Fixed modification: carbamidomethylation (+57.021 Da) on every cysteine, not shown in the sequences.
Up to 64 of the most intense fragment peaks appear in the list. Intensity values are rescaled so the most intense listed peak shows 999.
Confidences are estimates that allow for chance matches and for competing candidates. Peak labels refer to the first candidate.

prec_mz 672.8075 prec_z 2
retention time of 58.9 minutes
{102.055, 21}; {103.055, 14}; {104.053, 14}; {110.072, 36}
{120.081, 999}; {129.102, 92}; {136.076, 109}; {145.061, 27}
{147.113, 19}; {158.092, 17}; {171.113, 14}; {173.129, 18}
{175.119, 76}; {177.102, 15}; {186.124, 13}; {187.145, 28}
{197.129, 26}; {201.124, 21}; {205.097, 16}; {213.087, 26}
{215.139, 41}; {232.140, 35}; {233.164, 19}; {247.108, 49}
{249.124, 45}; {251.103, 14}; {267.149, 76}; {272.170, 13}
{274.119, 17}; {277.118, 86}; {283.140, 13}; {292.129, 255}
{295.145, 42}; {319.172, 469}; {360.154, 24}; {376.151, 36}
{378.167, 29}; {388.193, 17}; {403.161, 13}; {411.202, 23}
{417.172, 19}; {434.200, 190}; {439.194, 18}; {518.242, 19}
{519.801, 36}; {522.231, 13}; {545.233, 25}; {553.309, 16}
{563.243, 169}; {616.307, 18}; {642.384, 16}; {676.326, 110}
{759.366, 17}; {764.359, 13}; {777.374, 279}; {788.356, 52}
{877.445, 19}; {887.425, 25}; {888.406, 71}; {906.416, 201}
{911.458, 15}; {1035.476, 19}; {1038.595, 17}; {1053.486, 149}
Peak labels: 102.055 -> immonium E, 120.081 -> immonium F, 145.061 -> b2, 158.092 -> y1-NH3, 175.119 -> y1, 177.102 -> internal GF-CO, 187.145 -> internal TL-CO, 197.129 -> internal TL-H2O, 205.097 -> internal GF, 215.139 -> internal TL, 232.140 -> y2, 249.124 -> internal FE-CO, 267.149 -> internal FF-CO, 274.119 -> b3-H2O, 277.118 -> internal FE, 292.129 -> b3, 295.145 -> internal FF, 319.172 -> y3, 360.154 -> internal FET-H2O, 378.167 -> internal FET, 411.202 -> a4, 417.172 -> y4-NH3, 434.200 -> y4, 439.194 -> b4, 518.242 -> y9-H2O++, 545.233 -> y5-H2O, 563.243 -> y5, 676.326 -> y6, 759.366 -> y7-H2O, 764.359 -> b7-H2O, 777.374 -> y7, 888.406 -> y8-H2O, 906.416 -> y8, 1035.476 -> y9-H2O, 1053.486 -> y9
Suggested sequence: SGFFETLEN[Deamidated]SGR - very strong
Molecular formula: C58H85N15O22; Error: +0.8 ppm; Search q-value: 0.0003; From protein: Lipoprotein (MXAN_7039, Q1CWS1); Neutral mass: 1343.600 Da

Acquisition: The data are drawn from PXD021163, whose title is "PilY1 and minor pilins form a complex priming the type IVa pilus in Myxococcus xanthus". Species: Myxococcus xanthus DK 1622. The study asks how PilY1 and four minor pilins contribute to type IVa pilus extension in Myxococcus xanthus. Label-free proteomics was used on whole-cell extracts of cells grown on CTT agar and on pull-downs of tagged PilY1.3 or PilW3 against tagged GFP controls, to find interaction partners within the pilus machine. The sample: strain: DK1622 derivative. The protease here was trypsin. Recorded on Q Exactive.